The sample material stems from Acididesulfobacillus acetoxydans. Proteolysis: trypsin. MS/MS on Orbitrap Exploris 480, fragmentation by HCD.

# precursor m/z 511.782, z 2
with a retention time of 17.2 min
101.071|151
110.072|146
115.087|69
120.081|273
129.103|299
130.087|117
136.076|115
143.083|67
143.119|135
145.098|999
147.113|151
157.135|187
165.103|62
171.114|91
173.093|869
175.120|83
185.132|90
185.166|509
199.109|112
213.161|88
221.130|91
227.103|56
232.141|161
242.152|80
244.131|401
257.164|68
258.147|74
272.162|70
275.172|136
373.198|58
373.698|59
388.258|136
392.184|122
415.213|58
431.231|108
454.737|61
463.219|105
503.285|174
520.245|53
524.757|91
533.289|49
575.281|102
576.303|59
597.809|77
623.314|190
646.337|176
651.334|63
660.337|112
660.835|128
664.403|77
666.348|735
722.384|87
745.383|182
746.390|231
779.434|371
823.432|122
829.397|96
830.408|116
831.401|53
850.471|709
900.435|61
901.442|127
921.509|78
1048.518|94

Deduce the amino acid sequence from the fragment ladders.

The 2+ precursor at m/z 511.782 corresponds to a neutral mass of 1021.549 Da.

From a start of water plus a proton (19.018), the y ions read from the C-terminal end:
y1 147.113: +128.095 = K
y2 275.172: +128.059 = Q
y3 388.258: +113.086 = L/I
y4 503.285: +115.027 = D
y5 666.348: +163.063 = Y
y6 779.434: +113.086 = L/I
y7 850.471: +71.037 = A
y8 921.509: +71.038 = A
What remains between the final y ion and the whole peptide (MH+)? 101.05 = T

b series, N-terminal end first, starting from the mass of a proton (1.007):
b2 173.093: +172.086 = a gap consistent with A + T
b3 244.131: +71.038 = A

Result: TAAIYDLQK, 1021.544 Da (calculated). Caveat: nothing in these steps tells L from I.

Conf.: high, 99%
Fragment assignments:
ion	m/z
immonium Q	101.07
int AA-CO	115.09
y1-H2O	129.10
y1-NH3	130.09
immonium Y	136.08
int AA	143.08
a2	145.10
y1	147.11
b2	173.09
int LQ	242.15
b3	244.13
y2-H2O	257.16
y2-NH3	258.15
y2	275.17
y3	388.26
int IYD	392.18
int AIYD	463.22
y4	503.29
int YDLQ	520.25
y5	666.35
y6	779.43
y7	850.47
y8	921.51